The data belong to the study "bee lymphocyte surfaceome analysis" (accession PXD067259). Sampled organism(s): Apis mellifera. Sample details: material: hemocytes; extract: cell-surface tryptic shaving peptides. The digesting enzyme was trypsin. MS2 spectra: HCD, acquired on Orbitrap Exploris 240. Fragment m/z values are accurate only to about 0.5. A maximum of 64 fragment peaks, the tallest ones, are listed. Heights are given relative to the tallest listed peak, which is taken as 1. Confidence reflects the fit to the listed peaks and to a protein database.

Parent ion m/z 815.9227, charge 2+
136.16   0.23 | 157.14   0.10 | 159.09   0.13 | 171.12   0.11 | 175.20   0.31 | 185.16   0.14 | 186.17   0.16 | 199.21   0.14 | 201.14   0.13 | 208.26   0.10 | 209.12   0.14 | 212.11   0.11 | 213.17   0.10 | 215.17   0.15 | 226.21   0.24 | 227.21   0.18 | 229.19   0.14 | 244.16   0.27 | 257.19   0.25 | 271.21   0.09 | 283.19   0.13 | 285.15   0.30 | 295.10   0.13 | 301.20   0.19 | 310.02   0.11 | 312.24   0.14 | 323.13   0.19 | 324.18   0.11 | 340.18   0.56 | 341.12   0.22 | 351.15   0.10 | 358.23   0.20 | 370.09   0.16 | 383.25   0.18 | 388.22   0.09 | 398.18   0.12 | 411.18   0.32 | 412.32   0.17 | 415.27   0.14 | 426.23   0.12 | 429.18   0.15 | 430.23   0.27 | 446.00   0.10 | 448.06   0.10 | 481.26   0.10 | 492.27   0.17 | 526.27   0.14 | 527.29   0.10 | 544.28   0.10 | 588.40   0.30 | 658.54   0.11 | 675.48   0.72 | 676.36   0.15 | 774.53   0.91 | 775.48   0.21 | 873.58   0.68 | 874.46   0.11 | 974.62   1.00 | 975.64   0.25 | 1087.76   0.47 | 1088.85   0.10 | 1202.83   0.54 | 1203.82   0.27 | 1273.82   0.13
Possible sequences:
1) ENNADLTVVSGGSVLR (confidence 99%)
Modifications: none; Elemental formula: C67H115N21O26; Monoisotopic mass: 1629.8322 Da; Mass error: -0.8 ppm; Backbone bonds with an ion: 10 of 15; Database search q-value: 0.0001; Source protein: Transferrin (Tsf1, Q86PH6); Organism: Apis mellifera
Fragment matches: 157.14 = y1-H2O, 175.20 = y1, 226.21 = b2-H2O, 244.16 = b2, 271.21 = y2-NH3, 340.18 = b3-H2O, 358.23 = b3, 411.18 = b4-H2O, 429.18 = b4, 526.27 = b5-H2O, 544.28 = b5, 588.40 = y6, 675.48 = y7, 676.36 = y7 iso1, 774.53 = y8, 775.48 = y8 iso1, 873.58 = y9, 874.46 = y9 iso1, 974.62 = y10, 975.64 = y10 iso1, 1087.76 = y11, 1088.85 = y11 iso1, 1202.83 = y12, 1203.82 = y12 iso1, 1273.82 = y13